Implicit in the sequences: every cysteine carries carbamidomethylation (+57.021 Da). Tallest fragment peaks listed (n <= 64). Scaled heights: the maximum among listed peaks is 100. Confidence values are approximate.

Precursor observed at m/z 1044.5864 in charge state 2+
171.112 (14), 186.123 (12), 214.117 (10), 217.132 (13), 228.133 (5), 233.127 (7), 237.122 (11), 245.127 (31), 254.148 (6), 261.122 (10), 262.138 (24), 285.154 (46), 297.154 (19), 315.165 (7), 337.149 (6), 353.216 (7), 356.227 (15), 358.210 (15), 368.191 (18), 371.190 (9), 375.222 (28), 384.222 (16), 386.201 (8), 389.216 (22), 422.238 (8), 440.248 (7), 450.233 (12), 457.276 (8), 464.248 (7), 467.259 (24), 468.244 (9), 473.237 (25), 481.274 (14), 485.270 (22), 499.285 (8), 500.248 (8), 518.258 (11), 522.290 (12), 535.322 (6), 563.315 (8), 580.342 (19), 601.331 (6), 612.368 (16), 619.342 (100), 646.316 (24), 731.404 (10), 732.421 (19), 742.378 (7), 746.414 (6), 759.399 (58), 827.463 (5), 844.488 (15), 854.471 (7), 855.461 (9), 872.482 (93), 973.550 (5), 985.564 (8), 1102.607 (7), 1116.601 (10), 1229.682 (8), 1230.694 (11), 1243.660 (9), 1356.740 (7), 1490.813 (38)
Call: GLNVTIPYKEQIIPFLDK - almost certain, 99%
Mass error: -4.0 ppm
Share of listed intensity explained: 63%
Bond coverage: 13 of 17
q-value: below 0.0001
Residues the ladder does not order: G1-L2, P7-Y8, E10-Q11, D17-K18
Ion assignments:
171.112 14 b(2)
186.123 12 ?
214.117 10 ?
217.132 13 ?
228.133 5 ?
233.127 7 ?
237.122 11 ?
245.127 31 ?
254.148 6 ?
261.122 10 ?
262.138 24 y(2)
285.154 46 b(3)
297.154 19 int. NVT-H2O
315.165 7 int. NVT
337.149 6 ?
353.216 7 ?
356.227 15 a(4)
358.210 15 int. IPF
368.191 18 int. KEQ-H2O
371.190 9 int. EQI
375.222 28 y(3)
384.222 16 b(4)
386.201 8 int. KEQ
389.216 22 int. PYK
422.238 8 ?
440.248 7 ?
450.233 12 ?
457.276 8 a(5)
464.248 7 ?
467.259 24 b(5)-H2O
468.244 9 b(5)-NH3
473.237 25 int. PFLD
481.274 14 ?
485.270 22 b(5)
499.285 8 int. KEQI
500.248 8 ?
518.258 11 int. PYKE
522.290 12 y(4)
535.322 6 ?
563.315 8 ?
580.342 19 b(6)-H2O
601.331 6 y(5)-H2O
612.368 16 ?
619.342 100 y(5)
646.316 24 int. PYKEQ
731.404 10 ?
732.421 19 y(6)
742.378 7 ?
746.414 6 ?
759.399 58 int. PYKEQI
827.463 5 ?
844.488 15 ?
854.471 7 ?
855.461 9 ?
872.482 93 ?
973.550 5 ?
985.564 8 ?
1102.607 7 y(9)
1116.601 10 ?
1229.682 8 ?
1230.694 11 y(10)
1243.660 9 b(11)
1356.740 7 b(12)
1490.813 38 y(12)

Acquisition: Origin (species): Flavobacterium johnsoniae UW101. Sample details: strain: UW101; material: soluble fraction; extract: SDS-PAGE gel bands, trypsin digest. Enzyme used for proteolysis: trypsin. What were the spectra measured on? Orbitrap Fusion Lumos.